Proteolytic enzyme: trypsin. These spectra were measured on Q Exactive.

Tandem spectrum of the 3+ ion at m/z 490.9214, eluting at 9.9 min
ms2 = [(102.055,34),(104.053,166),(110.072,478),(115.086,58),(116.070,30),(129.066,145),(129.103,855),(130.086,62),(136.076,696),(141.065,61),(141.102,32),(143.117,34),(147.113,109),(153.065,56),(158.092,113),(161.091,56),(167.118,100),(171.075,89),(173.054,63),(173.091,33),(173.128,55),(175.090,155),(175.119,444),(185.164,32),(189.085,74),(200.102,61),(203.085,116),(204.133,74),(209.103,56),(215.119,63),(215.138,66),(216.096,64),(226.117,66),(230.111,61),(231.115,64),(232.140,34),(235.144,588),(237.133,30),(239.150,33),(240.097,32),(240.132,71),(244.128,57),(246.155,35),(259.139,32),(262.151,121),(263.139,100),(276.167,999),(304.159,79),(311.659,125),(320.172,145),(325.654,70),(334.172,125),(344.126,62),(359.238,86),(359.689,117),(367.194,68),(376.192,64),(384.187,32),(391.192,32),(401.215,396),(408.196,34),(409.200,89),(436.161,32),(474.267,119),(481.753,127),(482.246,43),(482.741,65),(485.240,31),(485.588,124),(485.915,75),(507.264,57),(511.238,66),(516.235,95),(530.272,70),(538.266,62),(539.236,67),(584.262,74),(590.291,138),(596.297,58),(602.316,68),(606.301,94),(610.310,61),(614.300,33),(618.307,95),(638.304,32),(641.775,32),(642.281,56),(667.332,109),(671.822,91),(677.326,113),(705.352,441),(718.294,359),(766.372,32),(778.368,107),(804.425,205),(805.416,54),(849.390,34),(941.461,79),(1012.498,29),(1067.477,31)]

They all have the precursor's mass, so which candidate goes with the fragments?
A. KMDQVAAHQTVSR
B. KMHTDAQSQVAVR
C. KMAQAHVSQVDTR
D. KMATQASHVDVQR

Chosen: C (KMAQAHVSQVDTR).

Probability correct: 99%
Peak labels:
mz,ion
104.053,immonium M
110.072,immonium H
158.092,y1-NH3
175.119,y1
259.139,y2-NH3
276.167,y2
325.654,b6-NH3^2+
334.172,b6^2+
391.192,y3
408.196,internal AQAH
482.246,b9-H2O^2+
482.741,b9-NH3^2+
485.240,precursor-NH3^3+
530.272,b5
606.301,y11^2+
667.332,b6
671.822,y12^2+
705.352,y6
804.425,y7
1012.498,y9